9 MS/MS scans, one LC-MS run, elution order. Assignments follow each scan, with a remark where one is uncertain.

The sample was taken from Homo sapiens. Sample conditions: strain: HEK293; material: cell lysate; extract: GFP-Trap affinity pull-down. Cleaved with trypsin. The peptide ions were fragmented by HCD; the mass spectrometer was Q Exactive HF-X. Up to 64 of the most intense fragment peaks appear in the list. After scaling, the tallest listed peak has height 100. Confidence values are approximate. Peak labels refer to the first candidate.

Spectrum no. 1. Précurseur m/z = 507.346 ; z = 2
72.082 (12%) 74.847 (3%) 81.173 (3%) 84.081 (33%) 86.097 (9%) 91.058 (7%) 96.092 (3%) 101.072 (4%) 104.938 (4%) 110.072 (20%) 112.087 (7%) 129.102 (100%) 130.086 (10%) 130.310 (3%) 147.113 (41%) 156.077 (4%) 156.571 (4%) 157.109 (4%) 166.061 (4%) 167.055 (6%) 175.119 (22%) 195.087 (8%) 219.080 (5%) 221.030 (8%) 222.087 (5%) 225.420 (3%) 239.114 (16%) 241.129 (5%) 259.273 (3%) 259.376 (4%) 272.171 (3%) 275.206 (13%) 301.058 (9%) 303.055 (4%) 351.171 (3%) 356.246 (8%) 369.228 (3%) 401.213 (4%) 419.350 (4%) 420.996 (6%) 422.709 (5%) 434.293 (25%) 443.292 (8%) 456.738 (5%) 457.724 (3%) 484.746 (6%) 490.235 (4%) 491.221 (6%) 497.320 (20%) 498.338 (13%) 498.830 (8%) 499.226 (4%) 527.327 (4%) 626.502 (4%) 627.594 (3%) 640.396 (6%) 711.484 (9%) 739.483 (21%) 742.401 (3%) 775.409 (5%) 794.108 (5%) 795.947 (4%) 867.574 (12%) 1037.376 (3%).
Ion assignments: no assignments
Best match: no confident match

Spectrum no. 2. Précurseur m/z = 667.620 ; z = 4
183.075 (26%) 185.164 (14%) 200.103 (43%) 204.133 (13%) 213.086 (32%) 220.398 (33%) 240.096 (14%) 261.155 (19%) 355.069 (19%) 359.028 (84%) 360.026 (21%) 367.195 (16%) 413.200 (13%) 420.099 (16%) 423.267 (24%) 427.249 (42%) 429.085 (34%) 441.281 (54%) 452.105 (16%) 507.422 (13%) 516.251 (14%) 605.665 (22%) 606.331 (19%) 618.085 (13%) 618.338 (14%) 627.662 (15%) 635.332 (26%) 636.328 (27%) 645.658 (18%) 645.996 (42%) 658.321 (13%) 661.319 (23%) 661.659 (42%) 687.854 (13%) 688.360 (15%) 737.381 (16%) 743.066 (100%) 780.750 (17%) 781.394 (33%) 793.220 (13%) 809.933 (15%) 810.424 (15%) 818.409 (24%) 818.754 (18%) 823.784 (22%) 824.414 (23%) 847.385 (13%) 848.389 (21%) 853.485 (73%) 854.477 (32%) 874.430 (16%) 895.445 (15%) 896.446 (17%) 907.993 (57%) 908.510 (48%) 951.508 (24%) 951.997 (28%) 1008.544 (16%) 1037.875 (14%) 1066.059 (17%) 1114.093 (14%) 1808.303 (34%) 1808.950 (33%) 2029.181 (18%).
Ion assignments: no assignments
Best match: unidentified

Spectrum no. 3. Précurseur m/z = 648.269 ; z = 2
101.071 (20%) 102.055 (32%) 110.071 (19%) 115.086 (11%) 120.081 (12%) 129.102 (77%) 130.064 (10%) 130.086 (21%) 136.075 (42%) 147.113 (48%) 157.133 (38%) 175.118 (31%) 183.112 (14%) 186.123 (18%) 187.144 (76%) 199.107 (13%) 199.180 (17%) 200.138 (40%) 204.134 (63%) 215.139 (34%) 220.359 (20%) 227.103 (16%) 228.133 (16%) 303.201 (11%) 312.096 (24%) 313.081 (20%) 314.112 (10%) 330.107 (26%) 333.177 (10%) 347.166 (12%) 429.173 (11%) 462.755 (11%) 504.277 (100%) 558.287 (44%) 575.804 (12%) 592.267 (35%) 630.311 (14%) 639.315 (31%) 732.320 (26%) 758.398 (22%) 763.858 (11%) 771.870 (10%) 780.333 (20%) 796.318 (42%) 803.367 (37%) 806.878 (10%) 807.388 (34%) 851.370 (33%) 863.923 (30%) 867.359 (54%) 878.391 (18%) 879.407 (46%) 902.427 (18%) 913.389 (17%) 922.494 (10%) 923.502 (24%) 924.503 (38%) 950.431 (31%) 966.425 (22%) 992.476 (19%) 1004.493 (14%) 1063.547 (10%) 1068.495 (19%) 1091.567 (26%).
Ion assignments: no assignments
Best match: unknown

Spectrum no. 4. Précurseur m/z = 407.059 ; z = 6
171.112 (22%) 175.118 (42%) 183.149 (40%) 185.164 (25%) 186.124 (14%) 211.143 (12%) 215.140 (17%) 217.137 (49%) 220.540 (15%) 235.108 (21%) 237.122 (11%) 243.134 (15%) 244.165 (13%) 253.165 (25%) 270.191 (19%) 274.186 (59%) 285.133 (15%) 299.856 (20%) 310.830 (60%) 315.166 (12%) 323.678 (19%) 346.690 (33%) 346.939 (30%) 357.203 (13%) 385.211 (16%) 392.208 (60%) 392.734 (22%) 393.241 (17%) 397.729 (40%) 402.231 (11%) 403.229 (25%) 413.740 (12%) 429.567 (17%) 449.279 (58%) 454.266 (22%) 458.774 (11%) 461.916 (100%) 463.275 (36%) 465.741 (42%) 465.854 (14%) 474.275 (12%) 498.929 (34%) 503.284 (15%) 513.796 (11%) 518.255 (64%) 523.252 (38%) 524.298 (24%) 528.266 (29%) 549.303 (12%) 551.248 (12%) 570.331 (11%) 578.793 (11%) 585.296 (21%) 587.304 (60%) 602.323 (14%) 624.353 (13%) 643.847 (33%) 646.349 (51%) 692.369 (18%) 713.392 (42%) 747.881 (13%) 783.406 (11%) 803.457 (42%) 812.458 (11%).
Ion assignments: no assignments
Best match: unknown

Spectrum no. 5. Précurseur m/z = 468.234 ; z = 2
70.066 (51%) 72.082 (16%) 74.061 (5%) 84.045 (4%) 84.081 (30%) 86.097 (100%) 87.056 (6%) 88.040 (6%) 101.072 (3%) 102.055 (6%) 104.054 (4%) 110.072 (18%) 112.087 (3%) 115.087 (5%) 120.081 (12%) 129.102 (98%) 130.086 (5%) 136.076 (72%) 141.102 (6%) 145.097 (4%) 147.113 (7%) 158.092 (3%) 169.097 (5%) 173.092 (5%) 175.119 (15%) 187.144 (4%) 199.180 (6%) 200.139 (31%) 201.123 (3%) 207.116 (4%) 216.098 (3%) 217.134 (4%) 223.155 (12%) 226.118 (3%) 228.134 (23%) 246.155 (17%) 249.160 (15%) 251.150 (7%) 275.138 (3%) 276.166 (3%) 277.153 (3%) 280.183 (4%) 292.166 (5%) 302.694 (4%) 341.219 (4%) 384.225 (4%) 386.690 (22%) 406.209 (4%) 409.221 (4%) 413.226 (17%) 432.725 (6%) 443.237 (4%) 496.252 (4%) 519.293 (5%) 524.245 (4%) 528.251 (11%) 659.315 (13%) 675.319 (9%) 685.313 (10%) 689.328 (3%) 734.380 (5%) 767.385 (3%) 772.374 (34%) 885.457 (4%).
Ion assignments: no assignments
Best match: not identified
A peptide near this m/z would explain some peaks: YKNILPFDHTR, charge 3, m/z 468.59; its peaks: y1 175.119, y2 276.166, b2 292.166, b3 406.209, y3 413.226, b4 519.293, y4 528.251, y5 675.319, y6 772.374, y7 885.457

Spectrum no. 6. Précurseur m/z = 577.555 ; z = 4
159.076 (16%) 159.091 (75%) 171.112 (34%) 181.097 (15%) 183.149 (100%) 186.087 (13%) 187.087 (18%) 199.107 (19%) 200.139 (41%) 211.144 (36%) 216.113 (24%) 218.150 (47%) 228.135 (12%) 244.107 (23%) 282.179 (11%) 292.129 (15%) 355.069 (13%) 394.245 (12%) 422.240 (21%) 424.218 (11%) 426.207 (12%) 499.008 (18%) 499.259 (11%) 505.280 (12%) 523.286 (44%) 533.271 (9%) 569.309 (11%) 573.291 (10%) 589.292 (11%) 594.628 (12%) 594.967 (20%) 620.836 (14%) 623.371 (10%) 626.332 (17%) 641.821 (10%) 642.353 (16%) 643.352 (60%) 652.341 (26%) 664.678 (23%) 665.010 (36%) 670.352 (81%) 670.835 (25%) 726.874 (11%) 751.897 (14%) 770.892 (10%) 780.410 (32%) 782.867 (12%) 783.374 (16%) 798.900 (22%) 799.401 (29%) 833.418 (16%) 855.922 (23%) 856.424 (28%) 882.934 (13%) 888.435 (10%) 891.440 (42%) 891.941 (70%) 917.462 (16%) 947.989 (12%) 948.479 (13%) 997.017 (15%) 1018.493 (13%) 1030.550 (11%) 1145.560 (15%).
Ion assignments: no assignments
Best match: none found

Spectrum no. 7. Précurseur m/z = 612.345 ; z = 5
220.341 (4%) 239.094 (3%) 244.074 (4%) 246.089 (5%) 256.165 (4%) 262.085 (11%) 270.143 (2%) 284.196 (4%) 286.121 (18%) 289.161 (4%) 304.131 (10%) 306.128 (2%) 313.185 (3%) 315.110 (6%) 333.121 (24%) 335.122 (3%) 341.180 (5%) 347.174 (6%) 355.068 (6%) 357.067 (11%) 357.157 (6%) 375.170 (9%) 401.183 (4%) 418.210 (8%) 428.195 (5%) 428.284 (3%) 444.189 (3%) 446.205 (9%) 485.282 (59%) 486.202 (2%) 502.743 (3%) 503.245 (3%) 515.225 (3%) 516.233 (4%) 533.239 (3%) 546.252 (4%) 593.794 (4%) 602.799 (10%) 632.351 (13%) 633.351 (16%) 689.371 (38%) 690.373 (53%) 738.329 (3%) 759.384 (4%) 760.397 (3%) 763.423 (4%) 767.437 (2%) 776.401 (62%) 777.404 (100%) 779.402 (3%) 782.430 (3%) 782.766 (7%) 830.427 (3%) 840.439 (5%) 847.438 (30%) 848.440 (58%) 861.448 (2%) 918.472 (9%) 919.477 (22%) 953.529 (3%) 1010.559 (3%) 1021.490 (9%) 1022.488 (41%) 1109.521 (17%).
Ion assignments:
- y4, 428.284
- y7 +TTH, 767.437
- y18^2, 953.529
- y22^3, 763.423
- y23^3 +G, 782.430
- y25^3 +CA, 840.439
- b3 +GLI, 284.196
- y23^3 iso1, 782.766
Best match: GLIAAICAGPTALLAHEIGFGSKVTTHPLAK (40%) / another sequence or form (60%)

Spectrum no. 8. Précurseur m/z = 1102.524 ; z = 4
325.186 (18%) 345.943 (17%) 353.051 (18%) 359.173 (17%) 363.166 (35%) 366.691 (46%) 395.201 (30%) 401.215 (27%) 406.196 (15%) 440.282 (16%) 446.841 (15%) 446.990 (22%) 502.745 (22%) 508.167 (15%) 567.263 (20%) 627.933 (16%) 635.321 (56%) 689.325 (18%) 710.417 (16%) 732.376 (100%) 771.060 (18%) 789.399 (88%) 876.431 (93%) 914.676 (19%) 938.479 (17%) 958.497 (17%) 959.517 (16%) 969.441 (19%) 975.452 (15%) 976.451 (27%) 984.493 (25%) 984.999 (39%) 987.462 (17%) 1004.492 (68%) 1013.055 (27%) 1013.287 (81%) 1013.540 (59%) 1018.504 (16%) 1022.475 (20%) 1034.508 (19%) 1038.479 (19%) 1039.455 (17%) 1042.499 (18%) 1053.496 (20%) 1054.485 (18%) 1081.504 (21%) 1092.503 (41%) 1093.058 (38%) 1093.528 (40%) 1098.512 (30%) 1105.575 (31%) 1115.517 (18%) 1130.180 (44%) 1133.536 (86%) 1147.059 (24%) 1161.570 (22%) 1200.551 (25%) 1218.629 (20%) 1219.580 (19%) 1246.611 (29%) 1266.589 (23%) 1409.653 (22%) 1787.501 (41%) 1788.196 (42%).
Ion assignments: no assignments
Best match: none found

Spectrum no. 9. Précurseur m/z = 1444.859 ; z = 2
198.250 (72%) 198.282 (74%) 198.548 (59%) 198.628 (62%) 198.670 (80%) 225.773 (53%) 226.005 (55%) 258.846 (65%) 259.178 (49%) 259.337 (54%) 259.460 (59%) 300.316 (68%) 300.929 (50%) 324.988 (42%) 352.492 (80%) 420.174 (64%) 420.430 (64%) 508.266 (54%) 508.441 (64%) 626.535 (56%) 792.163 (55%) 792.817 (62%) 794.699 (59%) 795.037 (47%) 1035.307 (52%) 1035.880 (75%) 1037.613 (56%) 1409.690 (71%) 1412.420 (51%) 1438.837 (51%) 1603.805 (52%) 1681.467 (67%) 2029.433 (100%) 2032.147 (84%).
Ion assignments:
- y9, 1037.613
Best match: RALLIGSLLGSVGASLLMVLVPPVDKNR (30%) / another sequence or form (70%)